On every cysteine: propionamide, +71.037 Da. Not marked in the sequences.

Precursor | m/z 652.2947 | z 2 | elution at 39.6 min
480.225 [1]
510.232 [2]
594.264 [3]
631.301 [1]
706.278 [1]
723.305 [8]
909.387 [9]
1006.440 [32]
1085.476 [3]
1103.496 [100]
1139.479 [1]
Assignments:
mz,ion
480.225,y4
594.264,y5
723.305,y6
909.387,y7
1006.440,y8
1103.496,y9
706.278,y6-NH3
1085.476,y9-H2O
510.232,int PPWE
Proposed peptides:
  EAPPWENSSMR | very high
Precursor mass error: +6.6 ppm | Explained intensity: 98% | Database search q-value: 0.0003 | Measured neutral mass: 1302.575 Da

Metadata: Organism: Homo sapiens. Experimental condition: material: cerebral cortex; clinical group: chronic traumatic encephalopathy; extract: sarkosyl-insoluble fraction. Digest: trypsin. The mass spectrometer used for acquisition was timsTOF Pro.